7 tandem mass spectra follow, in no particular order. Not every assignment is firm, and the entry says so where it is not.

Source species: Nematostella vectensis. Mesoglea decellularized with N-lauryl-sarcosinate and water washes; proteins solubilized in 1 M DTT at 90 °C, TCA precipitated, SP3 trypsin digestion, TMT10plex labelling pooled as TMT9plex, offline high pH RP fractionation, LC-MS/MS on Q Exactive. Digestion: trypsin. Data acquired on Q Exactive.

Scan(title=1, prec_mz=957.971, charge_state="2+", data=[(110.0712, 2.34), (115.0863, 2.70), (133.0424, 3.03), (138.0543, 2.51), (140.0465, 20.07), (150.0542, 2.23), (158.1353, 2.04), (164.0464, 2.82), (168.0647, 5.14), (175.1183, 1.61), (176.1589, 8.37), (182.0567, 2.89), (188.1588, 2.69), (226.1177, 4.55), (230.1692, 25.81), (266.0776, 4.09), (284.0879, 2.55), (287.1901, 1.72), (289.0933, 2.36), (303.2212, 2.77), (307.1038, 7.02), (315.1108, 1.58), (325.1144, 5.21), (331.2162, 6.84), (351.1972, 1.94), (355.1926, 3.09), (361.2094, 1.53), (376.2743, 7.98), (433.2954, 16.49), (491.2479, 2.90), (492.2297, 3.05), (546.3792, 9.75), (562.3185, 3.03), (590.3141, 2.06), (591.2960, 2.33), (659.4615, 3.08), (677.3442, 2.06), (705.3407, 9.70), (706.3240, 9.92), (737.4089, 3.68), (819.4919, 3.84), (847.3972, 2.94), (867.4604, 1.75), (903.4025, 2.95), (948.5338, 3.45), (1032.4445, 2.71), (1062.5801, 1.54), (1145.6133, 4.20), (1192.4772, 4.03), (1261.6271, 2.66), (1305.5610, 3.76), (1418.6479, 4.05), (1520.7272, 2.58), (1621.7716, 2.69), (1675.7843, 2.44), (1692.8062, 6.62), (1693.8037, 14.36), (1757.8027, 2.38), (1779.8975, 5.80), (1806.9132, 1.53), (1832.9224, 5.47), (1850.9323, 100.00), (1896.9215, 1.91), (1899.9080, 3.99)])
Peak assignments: 376.27 is y1 +K(tmt), 433.30 is y2 +G, 546.38 is y3 +L, 659.46 is y4 +I, 819.49 is y5 +C(cam), 948.53 is y6 +E, 331.22 is b1 +(tmt)-T, 491.25 is b2 +C(cam), 590.31 is b3 +V, 705.34 is b4 +D, 1261.63 is y9-CH4SO, 1520.73 is y11-CH4SO, 903.40 is b6-CH4SO, 1032.44 is b7-CH4SO, 1192.48 is b8-CH4SO, 1305.56 is b9-CH4SO, 1418.65 is b10-CH4SO, 303.22 is a1, 562.32 is a3, 677.34 is a4, 133.04 is imm C(cam), 230.17 is cleaved tag
Leading candidate: (tmt)-TC(cam)VDM(ox)N(deam)EC(cam)ILGK(tmt) 45% / (tmt)-TC(cam)VDM(ox)NEC(cam)ILGK(tmt) isolated at M+1 15%
A deamidated peptide is hard to tell from a heavier isotope of the unmodified one.

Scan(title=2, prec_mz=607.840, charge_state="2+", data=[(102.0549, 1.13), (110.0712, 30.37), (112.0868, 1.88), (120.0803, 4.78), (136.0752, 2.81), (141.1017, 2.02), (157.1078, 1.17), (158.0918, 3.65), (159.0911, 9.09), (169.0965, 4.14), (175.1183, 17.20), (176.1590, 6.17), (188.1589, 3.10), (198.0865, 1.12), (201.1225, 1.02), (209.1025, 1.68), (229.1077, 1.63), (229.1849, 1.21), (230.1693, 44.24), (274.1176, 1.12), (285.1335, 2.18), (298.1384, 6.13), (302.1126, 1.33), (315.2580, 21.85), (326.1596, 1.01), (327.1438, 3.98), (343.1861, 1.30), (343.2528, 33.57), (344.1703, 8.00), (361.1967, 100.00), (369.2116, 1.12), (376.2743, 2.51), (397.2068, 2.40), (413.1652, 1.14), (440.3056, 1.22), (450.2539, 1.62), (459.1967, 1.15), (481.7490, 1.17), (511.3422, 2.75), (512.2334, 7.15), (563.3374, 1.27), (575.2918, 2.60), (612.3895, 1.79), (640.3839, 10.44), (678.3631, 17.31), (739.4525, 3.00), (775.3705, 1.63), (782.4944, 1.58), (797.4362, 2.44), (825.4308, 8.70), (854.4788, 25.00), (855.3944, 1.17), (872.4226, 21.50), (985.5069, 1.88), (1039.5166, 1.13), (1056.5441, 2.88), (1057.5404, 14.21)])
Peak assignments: 175.12 is y1 +R, 361.20 is y2 +W, 575.29 is y4 +VD, 775.37 is y6 +AE, 872.42 is y7 +P, 343.25 is b1 +(tmt)-L, 440.31 is b2 +P, 511.34 is b3 +A, 640.38 is b4 +E, 739.45 is b5 +V, 854.48 is b6 +D, 157.11 is y1-H2O, 158.09 is y1-NH3, 343.19 is y2-H2O, 344.17 is y2-NH3, 459.20 is y3-NH3, 855.39 is y7-NH3, 315.26 is a1, 612.39 is a4, 141.10 is PA-CO internal, 169.10 is PA internal, 274.12 is DW-CO internal, 298.14 is PAE internal, 302.11 is DW internal, 397.21 is PAEV internal, 512.23 is PAEVD internal, 102.05 is imm E, 112.09 is imm R-NH3, 159.09 is imm W, 230.17 is cleaved tag
Leading candidate: (tmt)-LPAEVDWR 99%
Calculated mass: 1213.6658 Da | Specificity: one end was not made by the enzyme | Order taken from the database: none

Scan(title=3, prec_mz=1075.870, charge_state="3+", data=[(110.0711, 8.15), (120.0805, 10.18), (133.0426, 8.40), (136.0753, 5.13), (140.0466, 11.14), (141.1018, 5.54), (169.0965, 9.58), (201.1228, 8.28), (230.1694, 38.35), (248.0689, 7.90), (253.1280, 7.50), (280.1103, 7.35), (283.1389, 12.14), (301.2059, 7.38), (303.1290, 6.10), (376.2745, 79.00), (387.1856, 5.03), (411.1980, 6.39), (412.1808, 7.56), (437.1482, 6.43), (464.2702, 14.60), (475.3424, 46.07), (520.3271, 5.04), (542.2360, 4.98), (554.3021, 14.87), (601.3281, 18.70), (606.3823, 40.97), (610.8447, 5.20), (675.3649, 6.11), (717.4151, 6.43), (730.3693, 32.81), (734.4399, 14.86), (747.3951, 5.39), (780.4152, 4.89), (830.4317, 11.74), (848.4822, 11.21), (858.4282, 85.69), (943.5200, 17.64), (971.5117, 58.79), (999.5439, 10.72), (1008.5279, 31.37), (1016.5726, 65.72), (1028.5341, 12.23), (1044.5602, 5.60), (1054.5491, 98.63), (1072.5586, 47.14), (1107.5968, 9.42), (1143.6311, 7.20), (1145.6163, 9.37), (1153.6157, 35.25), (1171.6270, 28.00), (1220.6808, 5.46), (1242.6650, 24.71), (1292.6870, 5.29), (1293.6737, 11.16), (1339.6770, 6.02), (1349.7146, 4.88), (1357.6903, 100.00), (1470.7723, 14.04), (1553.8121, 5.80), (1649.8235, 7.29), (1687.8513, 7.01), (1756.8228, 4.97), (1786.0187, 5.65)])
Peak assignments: 376.27 is y1 +K(tmt), 475.34 is y2 +V, 606.38 is y3 +M, 734.44 is y4 +Q, 848.48 is y5 +N, 1016.57 is y7 +PA, 1145.62 is y8 +E, 1292.69 is y9 +F, 301.21 is b1 +(tmt)-A, 464.27 is b2 +Y, 601.33 is b3 +H, 730.37 is b4 +E, 858.43 is b5 +Q, 971.51 is b6 +L, 1072.56 is b7 +T, 1171.63 is b8 +V, 1242.67 is b9 +A, 1357.69 is b10 +D, 1470.77 is b11 +I, 717.42 is y4-NH3, 999.54 is y7-NH3, 1054.55 is b7-H2O, 1153.62 is b8-H2O, 1339.68 is b10-H2O, 1553.81 is b12-H2O, 830.43 is a5, 943.52 is a6, 1044.56 is a7, 1143.63 is a8, 141.10 is PA-CO internal, 169.10 is PA internal, 201.12 is TV internal, 248.07 is SC(cam) internal, 283.14 is PAN internal, 387.19 is TVAD internal, 411.20 is PANQ internal, 412.18 is EPAN internal, 437.15 is C(cam)FE internal, 542.24 is PANQM internal, 110.07 is imm H, 120.08 is imm F, 133.04 is imm C(cam), 136.08 is imm Y, 230.17 is cleaved tag
Leading candidate: (tmt)-AYHEQLTVADITN(deam)SC(cam)FEPANQMVK(tmt) 80% / (tmt)-AYHEQLTVADITNSC(cam)FEPANQMVK(tmt) isolated at M+1 10%
A deamidated peptide is hard to tell from a heavier isotope of the unmodified one.

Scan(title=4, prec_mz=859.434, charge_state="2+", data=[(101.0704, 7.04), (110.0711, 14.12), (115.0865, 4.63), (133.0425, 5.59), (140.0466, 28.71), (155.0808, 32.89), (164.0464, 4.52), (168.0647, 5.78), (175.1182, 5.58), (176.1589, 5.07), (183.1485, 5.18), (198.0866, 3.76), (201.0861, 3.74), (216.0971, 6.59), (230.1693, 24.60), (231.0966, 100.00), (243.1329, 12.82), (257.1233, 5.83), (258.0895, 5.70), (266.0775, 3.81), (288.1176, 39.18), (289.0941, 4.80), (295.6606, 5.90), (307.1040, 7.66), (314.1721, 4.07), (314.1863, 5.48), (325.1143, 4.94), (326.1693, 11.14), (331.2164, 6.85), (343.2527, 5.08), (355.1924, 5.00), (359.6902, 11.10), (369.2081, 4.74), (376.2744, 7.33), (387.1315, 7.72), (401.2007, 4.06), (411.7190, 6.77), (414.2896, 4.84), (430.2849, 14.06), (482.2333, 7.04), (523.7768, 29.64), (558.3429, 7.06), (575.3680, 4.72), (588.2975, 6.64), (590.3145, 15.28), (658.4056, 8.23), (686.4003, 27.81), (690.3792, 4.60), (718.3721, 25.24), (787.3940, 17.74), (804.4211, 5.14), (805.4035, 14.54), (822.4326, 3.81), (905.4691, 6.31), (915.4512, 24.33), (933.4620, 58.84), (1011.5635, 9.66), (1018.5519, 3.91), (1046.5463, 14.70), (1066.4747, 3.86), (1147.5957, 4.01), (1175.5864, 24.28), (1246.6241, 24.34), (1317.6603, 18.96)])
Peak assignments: 231.10 is y2 +PD, 288.12 is y3 +G, 401.20 is y4 +L, 331.22 is b1 +(tmt)-T, 430.28 is b2 +V, 590.31 is b3 +C(cam), 718.37 is b4 +Q, 805.40 is b5 +S, 933.46 is b6 +Q, 1046.55 is b7 +L, 1175.59 is b8 +E, 1246.62 is b9 +A, 1317.66 is b10 +A, 787.39 is b5-H2O, 915.45 is b6-H2O, 690.38 is a4, 905.47 is a6, 1018.55 is a7, 1147.60 is a8, 155.08 is GP internal, 198.09 is QS-H2O internal, 201.09 is EA internal, 216.10 is QS internal, 243.13 is LE internal, 289.09 is C(cam)Q internal, 314.17 is LEA internal, 101.07 is imm Q, 133.04 is imm C(cam), 230.17 is cleaved tag
Leading candidate: (tmt)-TVC(cam)QSQLEAALGPD 99%
Calculated mass: 1716.8555 Da | Specificity: one end was not made by the enzyme | Order taken from the database: P13-D14

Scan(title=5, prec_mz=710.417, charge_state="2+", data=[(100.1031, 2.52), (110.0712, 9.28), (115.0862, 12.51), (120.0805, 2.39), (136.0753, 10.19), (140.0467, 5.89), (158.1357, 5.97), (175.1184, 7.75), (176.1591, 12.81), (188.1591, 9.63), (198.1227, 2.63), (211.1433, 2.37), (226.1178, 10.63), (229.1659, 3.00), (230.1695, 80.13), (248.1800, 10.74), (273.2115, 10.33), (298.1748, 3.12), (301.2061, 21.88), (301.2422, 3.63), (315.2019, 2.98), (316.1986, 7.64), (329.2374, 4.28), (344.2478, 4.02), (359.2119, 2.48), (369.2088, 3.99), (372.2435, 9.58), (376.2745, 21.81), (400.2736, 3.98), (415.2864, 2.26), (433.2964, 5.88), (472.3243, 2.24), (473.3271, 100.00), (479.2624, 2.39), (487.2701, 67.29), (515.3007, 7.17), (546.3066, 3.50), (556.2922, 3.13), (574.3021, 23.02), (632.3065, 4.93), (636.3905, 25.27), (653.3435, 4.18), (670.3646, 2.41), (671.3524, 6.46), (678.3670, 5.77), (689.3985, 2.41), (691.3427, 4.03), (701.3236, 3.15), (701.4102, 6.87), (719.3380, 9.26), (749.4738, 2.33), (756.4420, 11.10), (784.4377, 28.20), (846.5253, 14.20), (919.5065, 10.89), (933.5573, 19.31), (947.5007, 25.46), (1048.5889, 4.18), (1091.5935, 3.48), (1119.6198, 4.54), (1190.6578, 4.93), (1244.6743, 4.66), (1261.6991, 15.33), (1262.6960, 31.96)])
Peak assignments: nothing assigned
Leading candidate: no reliable match

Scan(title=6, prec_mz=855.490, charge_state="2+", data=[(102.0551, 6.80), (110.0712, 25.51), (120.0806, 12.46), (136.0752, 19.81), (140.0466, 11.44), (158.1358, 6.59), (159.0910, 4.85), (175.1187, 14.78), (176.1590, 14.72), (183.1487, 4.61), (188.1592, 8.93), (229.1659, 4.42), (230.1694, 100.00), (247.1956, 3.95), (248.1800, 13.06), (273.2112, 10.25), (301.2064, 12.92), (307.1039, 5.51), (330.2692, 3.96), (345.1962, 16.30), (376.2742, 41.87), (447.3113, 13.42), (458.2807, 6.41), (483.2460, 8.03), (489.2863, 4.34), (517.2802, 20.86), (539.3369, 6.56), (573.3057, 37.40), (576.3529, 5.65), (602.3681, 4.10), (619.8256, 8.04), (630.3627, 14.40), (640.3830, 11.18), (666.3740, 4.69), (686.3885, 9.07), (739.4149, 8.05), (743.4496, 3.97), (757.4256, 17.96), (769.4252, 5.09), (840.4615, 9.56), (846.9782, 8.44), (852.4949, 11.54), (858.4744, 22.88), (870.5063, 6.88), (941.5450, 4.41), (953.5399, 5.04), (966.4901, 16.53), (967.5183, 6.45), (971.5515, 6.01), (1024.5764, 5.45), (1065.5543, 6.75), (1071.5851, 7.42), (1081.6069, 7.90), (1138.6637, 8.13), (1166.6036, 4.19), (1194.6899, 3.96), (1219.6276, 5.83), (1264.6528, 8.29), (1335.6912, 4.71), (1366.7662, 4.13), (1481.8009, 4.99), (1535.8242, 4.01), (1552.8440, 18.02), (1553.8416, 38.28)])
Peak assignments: 376.27 is y1 +K(tmt), 539.34 is y2 +Y, 640.38 is y3 +T, 769.43 is y4 +E, 840.46 is y5 +A, 953.54 is y6 +L, 1024.58 is y7 +A, 345.20 is b1 +(tmt)-D, 458.28 is b2 +L, 573.31 is b3 +D, 686.39 is b4 +I, 757.43 is b5 +A, 870.51 is b6 +L, 941.55 is b7 +A, 739.41 is b5-H2O, 852.49 is b6-H2O, 846.98 is p-NH3(2+), 102.06 is imm E, 136.08 is imm Y, 230.17 is cleaved tag
Leading candidate: (tmt)-DLDIALAETYK(tmt) 99%
Calculated mass: 1708.9653 Da | Order taken from the database: none

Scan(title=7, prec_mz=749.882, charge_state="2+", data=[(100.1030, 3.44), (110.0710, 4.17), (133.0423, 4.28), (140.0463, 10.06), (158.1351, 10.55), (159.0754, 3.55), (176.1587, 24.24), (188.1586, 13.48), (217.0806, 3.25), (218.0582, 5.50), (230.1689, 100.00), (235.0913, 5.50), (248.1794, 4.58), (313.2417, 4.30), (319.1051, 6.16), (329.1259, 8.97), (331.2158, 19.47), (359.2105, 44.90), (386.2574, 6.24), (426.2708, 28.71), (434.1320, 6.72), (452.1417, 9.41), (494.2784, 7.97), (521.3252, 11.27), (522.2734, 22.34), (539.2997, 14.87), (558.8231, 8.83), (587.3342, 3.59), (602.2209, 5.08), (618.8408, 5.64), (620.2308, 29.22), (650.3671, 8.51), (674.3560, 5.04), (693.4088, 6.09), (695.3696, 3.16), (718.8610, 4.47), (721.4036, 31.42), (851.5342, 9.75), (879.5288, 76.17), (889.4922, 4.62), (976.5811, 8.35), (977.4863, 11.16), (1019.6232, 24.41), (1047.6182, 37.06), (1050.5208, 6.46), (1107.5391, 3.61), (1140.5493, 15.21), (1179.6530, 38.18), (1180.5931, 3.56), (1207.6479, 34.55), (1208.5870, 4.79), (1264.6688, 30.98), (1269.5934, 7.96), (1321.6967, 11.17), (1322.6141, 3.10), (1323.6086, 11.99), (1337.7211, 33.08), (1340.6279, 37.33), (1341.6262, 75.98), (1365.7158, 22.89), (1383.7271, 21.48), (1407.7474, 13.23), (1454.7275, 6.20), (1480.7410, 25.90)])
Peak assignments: 235.09 is y2 +TD, 452.14 is y4 +C(cam)G, 620.23 is y6 +PA, 977.49 is y7 +K(tmt), 1140.55 is y8 +Y, 359.21 is b1 +(tmt)-E, 522.27 is b2 +Y, 879.53 is b3 +K(tmt), 976.58 is b4 +P, 1047.62 is b5 +A, 1207.65 is b6 +C(cam), 1264.67 is b7 +G, 1365.72 is b8 +T, 217.08 is y2-H2O, 434.13 is y4-H2O, 602.22 is y6-H2O, 674.36 is b8-H2O(2+), 331.22 is a1, 494.28 is a2, 851.53 is a3, 1019.62 is a5, 1179.65 is a6, 1337.72 is a8, 319.11 is C(cam)GT internal, 329.13 is PAC(cam) internal, 133.04 is imm C(cam), 230.17 is cleaved tag
Leading candidate: (tmt)-EYK(tmt)PAC(cam)GTD 99%
Calculated mass: 1497.7539 Da | Specificity: one end was not made by the enzyme | Order taken from the database: none